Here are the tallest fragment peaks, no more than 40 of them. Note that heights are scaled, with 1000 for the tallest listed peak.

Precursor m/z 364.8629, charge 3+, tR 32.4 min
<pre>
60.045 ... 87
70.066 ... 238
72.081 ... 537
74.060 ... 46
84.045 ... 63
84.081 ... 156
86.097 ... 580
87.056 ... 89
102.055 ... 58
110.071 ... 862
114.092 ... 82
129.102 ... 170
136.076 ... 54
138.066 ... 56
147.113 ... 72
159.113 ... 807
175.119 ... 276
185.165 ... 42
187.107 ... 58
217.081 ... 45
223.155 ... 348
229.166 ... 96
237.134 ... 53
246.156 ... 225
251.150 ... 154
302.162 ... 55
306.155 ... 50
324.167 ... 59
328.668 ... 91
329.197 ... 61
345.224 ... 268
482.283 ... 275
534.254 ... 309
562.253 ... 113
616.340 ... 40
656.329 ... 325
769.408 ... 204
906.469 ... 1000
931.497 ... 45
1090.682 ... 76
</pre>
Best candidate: SVHIC(pam)HVAR
Confidence: very strong
Close rivals: -
Mods: propionamide on C5; Chemical formula: C46H77N17O12S; Monoisotopic mass: 1091.5658 Da; Precursor error: +0.9 ppm; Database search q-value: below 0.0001; Protein: Multifunctional protein CAD (CAD, P27708); Taxon: Homo sapiens; Precursor neutral mass: 1091.567 Da; Residues the ladder does not order: S1-V2
Fragment annotation: [(175.119, "y1"), (246.156, "y2"), (345.224, "y3"), (482.283, "y4"), (656.329, "y5"), (328.668, "y5 2+"), (769.408, "y6"), (906.469, "y7"), (187.107, "b2"), (324.167, "b3"), (306.155, "b5 2+"), (60.045, "a1"), (159.113, "a2"), (223.155, "HI-CO internal"), (237.134, "VH internal"), (251.150, "HI internal"), (562.253, "HIC(pam)H internal"), (72.081, "imm V"), (86.097, "imm L/I"), (110.071, "imm H")]

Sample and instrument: Sample organism: Homo sapiens. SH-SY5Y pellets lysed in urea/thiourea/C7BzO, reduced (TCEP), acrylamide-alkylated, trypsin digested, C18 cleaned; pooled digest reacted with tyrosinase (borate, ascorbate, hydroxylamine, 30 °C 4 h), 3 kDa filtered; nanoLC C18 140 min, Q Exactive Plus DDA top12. Protease used: trypsin.